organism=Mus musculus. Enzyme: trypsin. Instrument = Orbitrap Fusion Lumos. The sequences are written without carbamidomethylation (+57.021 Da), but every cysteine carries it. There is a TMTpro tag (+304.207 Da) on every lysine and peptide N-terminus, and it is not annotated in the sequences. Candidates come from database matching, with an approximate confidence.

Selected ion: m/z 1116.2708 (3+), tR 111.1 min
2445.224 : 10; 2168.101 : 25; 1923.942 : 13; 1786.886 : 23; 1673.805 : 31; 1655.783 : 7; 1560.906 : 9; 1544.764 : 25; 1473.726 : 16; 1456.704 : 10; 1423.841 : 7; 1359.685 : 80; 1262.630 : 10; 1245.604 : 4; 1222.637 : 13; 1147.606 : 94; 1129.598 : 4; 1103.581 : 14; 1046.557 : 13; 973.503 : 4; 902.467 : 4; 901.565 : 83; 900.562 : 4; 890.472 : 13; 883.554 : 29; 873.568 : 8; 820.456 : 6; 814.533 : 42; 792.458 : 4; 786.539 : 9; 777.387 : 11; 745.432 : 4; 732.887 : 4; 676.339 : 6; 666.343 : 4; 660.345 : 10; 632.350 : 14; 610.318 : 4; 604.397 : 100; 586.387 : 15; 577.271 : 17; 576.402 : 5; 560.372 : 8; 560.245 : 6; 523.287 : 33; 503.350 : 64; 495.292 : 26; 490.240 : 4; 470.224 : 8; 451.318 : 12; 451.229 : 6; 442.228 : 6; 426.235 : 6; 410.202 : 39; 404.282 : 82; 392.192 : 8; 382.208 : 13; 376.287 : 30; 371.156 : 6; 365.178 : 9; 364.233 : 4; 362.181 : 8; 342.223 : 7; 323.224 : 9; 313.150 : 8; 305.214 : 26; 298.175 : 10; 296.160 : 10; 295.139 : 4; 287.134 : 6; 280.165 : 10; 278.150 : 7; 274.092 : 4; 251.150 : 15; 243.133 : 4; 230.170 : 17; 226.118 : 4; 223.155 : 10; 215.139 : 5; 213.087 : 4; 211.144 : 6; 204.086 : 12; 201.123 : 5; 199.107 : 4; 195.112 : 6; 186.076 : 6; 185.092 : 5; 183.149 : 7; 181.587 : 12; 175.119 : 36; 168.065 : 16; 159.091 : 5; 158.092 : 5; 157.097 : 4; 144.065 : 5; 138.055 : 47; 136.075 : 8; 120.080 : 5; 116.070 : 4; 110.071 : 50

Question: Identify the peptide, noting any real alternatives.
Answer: VVTPLSPPTNLHLEANPDTGVLTVSWER
How sure: very strong, 99%

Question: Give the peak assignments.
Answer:
* 175.119 = y1
* 490.240 = y3
* 577.271 = y4
* 676.339 = y5
* 777.387 = y6
* 890.472 = y7
* 1046.557 = y9
* 1147.606 = y10
* 1262.630 = y11
* 1359.685 = y12
* 1473.726 = y13
* 1544.764 = y14
* 1673.805 = y15
* 1786.886 = y16
* 1923.942 = y17
* 404.282 = b1
* 503.350 = b2
* 604.397 = b3
* 814.533 = b5
* 901.565 = b6
* 1423.841 = b11
* 1560.906 = b12
* 158.092 = y1-NH3
* 287.134 = y2-NH3
* 560.245 = y4-NH3
* 1129.598 = y10-H2O
* 1245.604 = y11-NH3
* 1456.704 = y13-NH3
* 1655.783 = y15-H2O
* 586.387 = b3-H2O
* 883.554 = b6-H2O
* 376.287 = a1
* 576.402 = a3
* 786.539 = a5
* 873.568 = a6
* 157.097 = int(GV)
* 183.149 = int(PL-CO)
* 185.092 = int(SP)
* 195.112 = int(PP)
* 199.107 = int(TP)
* 201.123 = int(VT)
* 211.144 = int(PL)
* 213.087 = int(PD)
* 215.139 = int(LT)
* 223.155 = int(LH-CO)
* 243.133 = int(LE)
* 251.150 = int(LH)
* 278.150 = int(PPT-H2O)
* 280.165 = int(VTP-H2O)
* 295.139 = int(PTN-H2O)
* 296.160 = int(PPT)
* 298.175 = int(VTP)
* 313.150 = int(PTN)
* 364.233 = int(LHL)
* 371.156 = int(PDTG)
* 410.202 = int(PPTN)
* 426.235 = int(PTNL)
* 451.229 = int(HLEA)
* 470.224 = int(PDTGV)
* 523.287 = int(PPTNL)
* 660.345 = int(PPTNLH)
* 110.071 = imm. H
* 159.091 = imm. W
* 305.214 = tag ion

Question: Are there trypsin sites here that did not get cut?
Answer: None were missed.

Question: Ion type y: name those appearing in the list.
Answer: y1, y3, y4, y5, y6, y7, y9, y10, y11, y12, y13, y14, y15, y16 and y17.

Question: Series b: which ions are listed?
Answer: b1, b2, b3, b5, b6, b11 and b12.